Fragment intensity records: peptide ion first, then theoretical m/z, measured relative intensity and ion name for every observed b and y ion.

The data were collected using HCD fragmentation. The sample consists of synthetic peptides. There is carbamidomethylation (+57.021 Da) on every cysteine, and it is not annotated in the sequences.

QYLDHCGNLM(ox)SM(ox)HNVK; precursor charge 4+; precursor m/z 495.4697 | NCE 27
147.113, 18 y1;
246.181, 3 y2;
360.224, 5 y3;
366.179, 11 y6(2+);
388.183, 3 y10(3+);
439.697, 13 y7(2+);
441.527, 3 y11(3+);
487.213, 34 y12(3+);
496.239, 13 y8(2+);
497.283, 18 y4;
525.555, 100 y13(3+);
551.243, 3 b9(2+);
553.260, 5 y9(2+);
563.250, 90 y14(3+);
581.771, 18 y10(2+);
611.589, 3 b15(3+);
617.604, 16 y15(3+);
644.318, 5 y5;
661.786, 37 y11(2+);
730.316, 6 y12(2+);
731.350, 27 y6;
787.829, 3 y13(2+);
878.386, 6 y7

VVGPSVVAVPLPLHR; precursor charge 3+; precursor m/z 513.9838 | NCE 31
175.119, 14 y1;
199.144, 15 b2;
256.166, 4 b3;
261.661, 13 y4(2+);
312.178, 3 y2;
318.203, 2 y5(2+);
366.729, 15 y6(2+);
416.264, 2 y7(2+);
425.262, 2 y3;
440.250, 7 b5;
501.316, 1 y9(2+);
522.315, 55 y4;
539.319, 9 b6;
550.851, 2 y10(2+);
594.367, 3 y11(2+);
635.399, 8 y5;
638.387, 8 b7;
671.404, 5 y13(2+);
709.424, 12 b8;
720.938, 1 y14(2+);
732.452, 100 y6;
808.493, 5 b9;
831.520, 12 y7;
902.557, 17 y8;
1001.625, 10 y9;
1187.726, 2 y11

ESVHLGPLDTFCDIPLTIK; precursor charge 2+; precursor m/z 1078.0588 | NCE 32
147.113, 16 y1;
217.082, 2 b2;
260.197, 17 y2;
316.150, 2 b3;
361.245, 25 y3;
453.209, 77 b4;
474.329, 5 y4;
566.293, 44 b5;
571.381, 100 y5;
623.315, 21 b6;
684.465, 29 y6;
736.330, 9 b13(2+);
792.872, 3 b14(2+);
799.492, 3 y7;
833.452, 5 b8;
920.487, 14 y16(2+);
948.479, 15 b9;
959.523, 5 y8;
1013.538, 2 y18(2+);
1049.526, 6 b10;
1106.591, 3 y9;
1196.595, 5 b11;
1207.639, 11 y10;
1322.666, 5 y11;
1471.652, 26 b13;
1532.803, 15 y13;
1584.736, 25 b14;
1589.824, 38 y14;
1702.908, 11 y15;
1794.873, 2 b16

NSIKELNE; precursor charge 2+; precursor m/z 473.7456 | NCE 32
148.060, 100 y1;
202.082, 56 b2;
262.103, 23 y2;
315.166, 32 b3;
375.187, 8 y3;
504.230, 6 y4;
572.304, 40 b5;
632.325, 74 y5;
685.388, 38 b6;
745.409, 47 y6;
799.431, 14 b7;
832.441, 15 y7

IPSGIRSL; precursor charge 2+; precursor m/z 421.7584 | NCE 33
132.102, 2 y1;
211.144, 3 b2;
356.211, 2 b7(2+);
365.216, 52 y7(2+);
375.235, 2 y3;
488.319, 2 y4;
545.341, 28 y5;
632.373, 100 y6;
711.415, 3 b7;
729.425, 49 y7